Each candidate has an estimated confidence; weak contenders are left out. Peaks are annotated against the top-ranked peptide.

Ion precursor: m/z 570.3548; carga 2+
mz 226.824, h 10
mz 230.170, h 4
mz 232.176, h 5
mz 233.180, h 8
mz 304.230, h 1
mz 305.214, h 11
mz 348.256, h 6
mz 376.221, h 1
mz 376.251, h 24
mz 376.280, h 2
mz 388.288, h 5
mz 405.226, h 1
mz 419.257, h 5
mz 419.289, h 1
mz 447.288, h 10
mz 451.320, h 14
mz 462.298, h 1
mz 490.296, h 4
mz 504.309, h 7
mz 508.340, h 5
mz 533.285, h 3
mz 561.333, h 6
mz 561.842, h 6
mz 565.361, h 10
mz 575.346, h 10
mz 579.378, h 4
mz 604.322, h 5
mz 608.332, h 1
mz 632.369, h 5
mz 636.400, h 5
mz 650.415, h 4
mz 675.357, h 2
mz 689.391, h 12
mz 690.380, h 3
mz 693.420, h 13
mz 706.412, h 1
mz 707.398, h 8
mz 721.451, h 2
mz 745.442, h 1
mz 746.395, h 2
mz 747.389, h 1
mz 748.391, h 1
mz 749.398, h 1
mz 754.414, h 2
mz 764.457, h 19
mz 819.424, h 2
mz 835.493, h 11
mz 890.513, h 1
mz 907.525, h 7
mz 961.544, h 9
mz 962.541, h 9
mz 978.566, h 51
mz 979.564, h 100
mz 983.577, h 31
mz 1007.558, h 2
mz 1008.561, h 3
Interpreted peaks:
ion	m/z
b1	376.251
y6	764.457
y1	451.320
b6	689.391
cleaved tag	305.214
b3	504.309
a1	348.256
precursor-NH3 2+	561.842
b4	561.333
b5	632.369
y2	508.340
y4	636.400
y3	579.378
Top candidate: (tmtpro)-AGAGAGK(tmtpro) (confidence 0.75); else (tmtpro)-AAGGAGK(tmtpro) (confidence 0.20)
Two adjacent residues could be the other way round.

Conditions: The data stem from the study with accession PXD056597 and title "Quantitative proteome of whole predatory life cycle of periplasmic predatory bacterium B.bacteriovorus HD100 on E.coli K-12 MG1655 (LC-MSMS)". Source organism: Bdellovibrio bacteriovorus HD100. Sample details: strain: HD100 and K-12 MG1655; material: cell pellet; genotype: wild type; medium: Ca/HEPES buffer. The proteins had been digested by trypsin. Acquired on Orbitrap Fusion Lumos.